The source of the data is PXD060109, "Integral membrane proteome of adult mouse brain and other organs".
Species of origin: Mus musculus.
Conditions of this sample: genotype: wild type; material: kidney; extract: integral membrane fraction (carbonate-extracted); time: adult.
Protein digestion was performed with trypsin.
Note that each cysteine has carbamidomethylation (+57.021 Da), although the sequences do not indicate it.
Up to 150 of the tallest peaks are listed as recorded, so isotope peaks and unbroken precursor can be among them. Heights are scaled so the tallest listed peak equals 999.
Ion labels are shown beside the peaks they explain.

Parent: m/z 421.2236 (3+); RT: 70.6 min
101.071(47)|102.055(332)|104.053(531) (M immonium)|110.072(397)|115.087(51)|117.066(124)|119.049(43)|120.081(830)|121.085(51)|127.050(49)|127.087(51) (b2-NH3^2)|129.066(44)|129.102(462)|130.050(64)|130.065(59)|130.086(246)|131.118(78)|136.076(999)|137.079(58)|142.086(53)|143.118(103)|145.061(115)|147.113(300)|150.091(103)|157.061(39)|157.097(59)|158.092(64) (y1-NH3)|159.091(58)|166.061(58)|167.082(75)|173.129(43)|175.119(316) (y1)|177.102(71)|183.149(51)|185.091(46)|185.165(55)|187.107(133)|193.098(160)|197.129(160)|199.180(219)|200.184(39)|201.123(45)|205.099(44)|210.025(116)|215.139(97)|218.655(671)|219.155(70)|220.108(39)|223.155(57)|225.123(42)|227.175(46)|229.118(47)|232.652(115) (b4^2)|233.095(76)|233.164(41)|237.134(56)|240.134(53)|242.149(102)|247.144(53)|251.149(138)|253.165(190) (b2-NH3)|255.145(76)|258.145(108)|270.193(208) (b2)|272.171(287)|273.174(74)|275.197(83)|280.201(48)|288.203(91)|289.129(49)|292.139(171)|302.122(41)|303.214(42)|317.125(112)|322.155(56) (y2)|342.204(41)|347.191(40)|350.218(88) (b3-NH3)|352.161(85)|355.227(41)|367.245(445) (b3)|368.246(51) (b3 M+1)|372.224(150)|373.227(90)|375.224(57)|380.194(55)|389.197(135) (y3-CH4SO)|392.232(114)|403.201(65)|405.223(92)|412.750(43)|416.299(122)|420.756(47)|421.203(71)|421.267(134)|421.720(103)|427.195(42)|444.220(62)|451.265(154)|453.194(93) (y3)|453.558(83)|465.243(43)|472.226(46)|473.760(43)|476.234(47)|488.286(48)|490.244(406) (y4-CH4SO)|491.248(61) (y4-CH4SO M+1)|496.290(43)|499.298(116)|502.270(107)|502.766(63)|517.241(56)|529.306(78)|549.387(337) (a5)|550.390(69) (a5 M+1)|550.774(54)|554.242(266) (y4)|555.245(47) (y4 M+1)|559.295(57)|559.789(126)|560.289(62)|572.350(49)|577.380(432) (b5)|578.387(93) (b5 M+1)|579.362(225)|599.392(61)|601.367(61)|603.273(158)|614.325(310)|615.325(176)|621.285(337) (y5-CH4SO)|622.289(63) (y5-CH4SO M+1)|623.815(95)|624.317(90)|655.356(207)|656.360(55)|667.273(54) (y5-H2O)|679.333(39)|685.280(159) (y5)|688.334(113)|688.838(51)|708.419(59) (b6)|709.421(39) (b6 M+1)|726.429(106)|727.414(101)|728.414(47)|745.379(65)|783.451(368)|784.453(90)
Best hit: LRPPIMTMM[Oxidation]R
Confidence: 0.70
Runners-up: LRPPIMTM[Oxidation]MR (0.30)
Too few site-determining ions to place the modification firmly.
Observed mass: 1260.649 Da